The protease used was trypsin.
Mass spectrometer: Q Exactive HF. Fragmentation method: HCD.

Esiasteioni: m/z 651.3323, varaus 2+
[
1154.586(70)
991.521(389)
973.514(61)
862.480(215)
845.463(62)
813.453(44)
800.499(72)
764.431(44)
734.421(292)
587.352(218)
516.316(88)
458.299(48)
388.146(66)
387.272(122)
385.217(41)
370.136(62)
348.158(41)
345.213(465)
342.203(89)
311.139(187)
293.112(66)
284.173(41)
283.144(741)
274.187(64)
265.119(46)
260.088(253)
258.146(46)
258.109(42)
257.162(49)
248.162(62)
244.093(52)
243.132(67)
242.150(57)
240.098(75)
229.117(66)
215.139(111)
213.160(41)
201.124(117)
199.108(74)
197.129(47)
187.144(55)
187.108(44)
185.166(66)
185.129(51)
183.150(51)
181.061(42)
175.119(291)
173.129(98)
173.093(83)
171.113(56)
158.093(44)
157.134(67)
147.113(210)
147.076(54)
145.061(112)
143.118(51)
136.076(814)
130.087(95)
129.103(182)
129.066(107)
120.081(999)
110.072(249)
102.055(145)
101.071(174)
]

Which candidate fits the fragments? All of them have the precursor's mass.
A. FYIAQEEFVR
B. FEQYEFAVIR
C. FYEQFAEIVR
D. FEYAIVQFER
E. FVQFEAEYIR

Option C. Looking at matched b and y ions, we get 5 for A, 4 for B, 10 for C, 3 for D and 2 for E.

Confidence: high, 99%
Fragment matches:
m/z 175.119: y1
m/z 274.187: y2
m/z 387.272: y3
m/z 516.316: y4
m/z 587.352: y5
m/z 734.421: y6
m/z 862.480: y7
m/z 991.521: y8
m/z 1154.586: y9
m/z 311.139: b2
m/z 158.093: y1-NH3
m/z 257.162: y2-NH3
m/z 973.514: y8-H2O
m/z 283.144: a2
m/z 185.166: int. IV-CO
m/z 213.160: int. IV
m/z 215.139: int. EI-CO
m/z 240.098: int. EQ-H2O
m/z 243.132: int. EI
m/z 258.109: int. EQ
m/z 265.119: int. YE-CO
m/z 293.112: int. YE
m/z 342.203: int. EIV
m/z 348.158: int. FAE
m/z 101.071: imm(Q)
m/z 102.055: imm(E)
m/z 120.081: imm(F)
m/z 136.076: imm(Y)